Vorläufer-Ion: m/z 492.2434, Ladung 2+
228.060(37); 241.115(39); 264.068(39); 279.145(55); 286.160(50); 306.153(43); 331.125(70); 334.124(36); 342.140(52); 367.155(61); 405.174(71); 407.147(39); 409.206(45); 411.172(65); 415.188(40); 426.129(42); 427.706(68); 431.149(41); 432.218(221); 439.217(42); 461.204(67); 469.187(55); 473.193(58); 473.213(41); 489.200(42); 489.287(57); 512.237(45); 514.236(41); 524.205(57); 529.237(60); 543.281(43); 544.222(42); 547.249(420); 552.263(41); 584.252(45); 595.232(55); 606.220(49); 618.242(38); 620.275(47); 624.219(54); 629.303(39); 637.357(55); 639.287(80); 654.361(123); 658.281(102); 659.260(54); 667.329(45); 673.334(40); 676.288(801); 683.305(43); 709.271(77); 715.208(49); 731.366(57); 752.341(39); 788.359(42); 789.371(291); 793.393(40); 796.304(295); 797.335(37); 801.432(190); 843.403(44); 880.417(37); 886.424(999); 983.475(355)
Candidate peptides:
- PPIEDEAGR (prob. 99%)
Mods: none
Error: +0.3 ppm
Neutral mass: 982.472 Da
Assignments:
228.060(37) <none>; 241.115(39) <none>; 264.068(39) <none>; 279.145(55) <none>; 286.160(50) <none>; 306.153(43) <none>; 331.125(70) <none>; 334.124(36) <none>; 342.140(52) <none>; 367.155(61) <none>; 405.174(71) <none>; 407.147(39) <none>; 409.206(45) <none>; 411.172(65) <none>; 415.188(40) <y4-NH3>; 426.129(42) <none>; 427.706(68) <none>; 431.149(41) <none>; 432.218(221) <y4>; 439.217(42) <none>; 461.204(67) <none>; 469.187(55) <none>; 473.193(58) <none>; 473.213(41) <none>; 489.200(42) <none>; 489.287(57) <none>; 512.237(45) <none>; 514.236(41) <none>; 524.205(57) <none>; 529.237(60) <y5-H2O>; 543.281(43) <none>; 544.222(42) <none>; 547.249(420) <y5>; 552.263(41) <b5>; 584.252(45) <PIEDE internal>; 595.232(55) <none>; 606.220(49) <none>; 618.242(38) <none>; 620.275(47) <none>; 624.219(54) <none>; 629.303(39) <none>; 637.357(55) <none>; 639.287(80) <none>; 654.361(123) <none>; 658.281(102) <y6-H2O>; 659.260(54) <y6-NH3>; 667.329(45) <none>; 673.334(40) <none>; 676.288(801) <y6>; 683.305(43) <none>; 709.271(77) <none>; 715.208(49) <none>; 731.366(57) <none>; 752.341(39) <b7>; 788.359(42) <none>; 789.371(291) <y7>; 793.393(40) <none>; 796.304(295) <none>; 797.335(37) <none>; 801.432(190) <none>; 843.403(44) <none>; 880.417(37) <none>; 886.424(999) <y8>; 983.475(355) <precursor>

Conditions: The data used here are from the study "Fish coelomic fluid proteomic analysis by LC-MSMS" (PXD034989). Protease for the digest: trypsin. Note that the instrument was timsTOF Pro.